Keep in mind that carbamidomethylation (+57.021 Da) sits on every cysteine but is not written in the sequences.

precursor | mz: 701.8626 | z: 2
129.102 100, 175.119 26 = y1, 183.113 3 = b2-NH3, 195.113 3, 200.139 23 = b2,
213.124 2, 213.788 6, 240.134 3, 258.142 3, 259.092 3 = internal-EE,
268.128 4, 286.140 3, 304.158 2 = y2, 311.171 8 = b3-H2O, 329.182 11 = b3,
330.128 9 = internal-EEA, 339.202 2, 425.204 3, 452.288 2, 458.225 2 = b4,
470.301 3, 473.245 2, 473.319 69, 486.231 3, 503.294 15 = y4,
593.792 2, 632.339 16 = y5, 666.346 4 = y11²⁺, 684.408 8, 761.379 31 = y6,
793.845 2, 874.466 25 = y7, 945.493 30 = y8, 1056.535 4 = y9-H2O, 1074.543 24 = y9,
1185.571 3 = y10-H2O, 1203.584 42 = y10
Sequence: AKEEAIEEAKER, 99%
Molecular formula: C58H99N17O23
Calculated mass: 1401.7100 Da
Precursor mass error: +0.5 ppm
Cleavages seen: 10 of 11
Measured neutral mass: 1401.711 Da

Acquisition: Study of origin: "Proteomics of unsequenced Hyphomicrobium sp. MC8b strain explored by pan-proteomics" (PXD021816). Species: Hyphomicrobium sp. MC8b. Sample conditions: strain: MC8b; material: cells; medium: mineral minimal medium; time: exponential phase; genome: PRJEB40967. Protein digestion was performed with trypsin. The experiment used Q Exactive HF as its mass spectrometer.